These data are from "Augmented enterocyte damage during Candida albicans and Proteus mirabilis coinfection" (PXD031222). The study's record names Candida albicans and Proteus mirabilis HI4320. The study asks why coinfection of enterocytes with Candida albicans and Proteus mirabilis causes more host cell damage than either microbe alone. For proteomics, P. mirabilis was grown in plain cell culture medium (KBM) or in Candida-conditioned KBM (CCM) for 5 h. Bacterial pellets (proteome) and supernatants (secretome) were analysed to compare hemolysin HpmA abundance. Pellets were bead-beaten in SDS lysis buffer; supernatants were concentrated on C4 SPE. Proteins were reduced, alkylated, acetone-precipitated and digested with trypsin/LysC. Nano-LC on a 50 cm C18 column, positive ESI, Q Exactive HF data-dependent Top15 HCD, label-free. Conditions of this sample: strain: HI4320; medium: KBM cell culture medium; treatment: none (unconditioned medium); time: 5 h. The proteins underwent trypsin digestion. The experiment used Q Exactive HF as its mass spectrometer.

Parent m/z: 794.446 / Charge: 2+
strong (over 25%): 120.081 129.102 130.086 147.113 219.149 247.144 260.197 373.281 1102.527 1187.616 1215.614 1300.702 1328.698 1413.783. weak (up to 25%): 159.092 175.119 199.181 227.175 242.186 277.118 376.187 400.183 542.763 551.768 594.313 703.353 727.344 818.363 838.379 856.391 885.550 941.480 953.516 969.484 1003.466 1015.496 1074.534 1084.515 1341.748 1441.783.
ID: VFEGNRPTNSILLK, secure
PTMs: none
Formula: C71H118N20O21
Share of listed intensity explained: 90%
Bonds covered: 8 of 13
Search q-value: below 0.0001
Organism: Proteus mirabilis
Fragment annotation: 120.081 -> imm. F; 129.102 -> y1-H2O; 130.086 -> y1-NH3; 147.113 -> y1; 199.181 -> int IL-CO; 219.149 -> a2; 227.175 -> int IL; 242.186 -> y2-H2O; 247.144 -> b2; 260.197 -> y2; 277.118 -> int FE; 373.281 -> y3; 376.187 -> b3; 400.183 -> int PTNS; 542.763 -> b10-H2O^2; 551.768 -> b10^2; 703.353 -> b6; 1015.496 -> b9; 1074.534 -> a10; 1084.515 -> b10-H2O; 1102.527 -> b10; 1187.616 -> a11; 1215.614 -> b11; 1300.702 -> a12; 1328.698 -> b12; 1341.748 -> y12; 1413.783 -> a13; 1441.783 -> b13